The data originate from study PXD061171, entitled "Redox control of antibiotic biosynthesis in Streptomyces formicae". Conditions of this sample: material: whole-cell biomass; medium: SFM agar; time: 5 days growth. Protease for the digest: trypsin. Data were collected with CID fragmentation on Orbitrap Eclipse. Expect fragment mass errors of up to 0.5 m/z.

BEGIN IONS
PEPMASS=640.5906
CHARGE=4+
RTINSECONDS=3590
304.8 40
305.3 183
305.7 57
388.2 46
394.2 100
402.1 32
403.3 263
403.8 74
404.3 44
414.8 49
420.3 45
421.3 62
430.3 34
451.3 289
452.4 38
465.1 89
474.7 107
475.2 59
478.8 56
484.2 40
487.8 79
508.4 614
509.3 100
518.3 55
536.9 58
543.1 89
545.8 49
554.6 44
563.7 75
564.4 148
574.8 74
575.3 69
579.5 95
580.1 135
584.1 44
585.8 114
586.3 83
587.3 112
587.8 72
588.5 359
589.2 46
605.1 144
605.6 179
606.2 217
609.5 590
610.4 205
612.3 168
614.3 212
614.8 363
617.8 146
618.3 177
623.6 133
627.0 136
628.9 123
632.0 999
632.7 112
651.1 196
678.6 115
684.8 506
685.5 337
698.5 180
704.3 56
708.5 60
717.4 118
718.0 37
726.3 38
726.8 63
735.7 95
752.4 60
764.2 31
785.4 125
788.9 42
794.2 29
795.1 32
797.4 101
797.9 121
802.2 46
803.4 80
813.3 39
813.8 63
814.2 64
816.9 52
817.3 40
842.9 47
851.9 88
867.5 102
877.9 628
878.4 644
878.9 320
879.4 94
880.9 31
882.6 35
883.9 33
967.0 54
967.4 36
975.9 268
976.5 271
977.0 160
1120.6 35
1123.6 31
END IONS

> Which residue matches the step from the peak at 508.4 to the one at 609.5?
The observed gap, 101.1, agrees with the residue mass of threonine (T), 101.0.

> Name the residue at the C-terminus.
Lysine (K).

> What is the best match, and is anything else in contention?
(tmtpro)-DPAGGTYC(cam)LTEREPVTGK(tmtpro)
Match confidence: confident

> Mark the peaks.
305.3 -> y3 2+, 403.3 -> y5 2+, 420.3 -> b1, 451.3 -> y1, 452.4 -> y1 iso1, 508.4 -> y2, 509.3 -> y2 iso1, 588.5 -> b3, 609.5 -> y3, 610.4 -> y3 iso1, 717.4 -> y10 2+, 735.7 -> b11 2+, 785.4 -> b6-H2O, 797.9 -> y11 2+, 803.4 -> b6, 878.4 -> b13 2+, 976.5 -> b15 2+

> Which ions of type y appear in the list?
y1, y2, y3, y5, y10 and y11.

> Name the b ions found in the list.
b1, b3, b6, b11, b13 and b15.

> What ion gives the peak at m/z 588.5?
The peak at m/z 588.5 belongs to b3, i.e. the first 3 residues (DPA), charge 1+.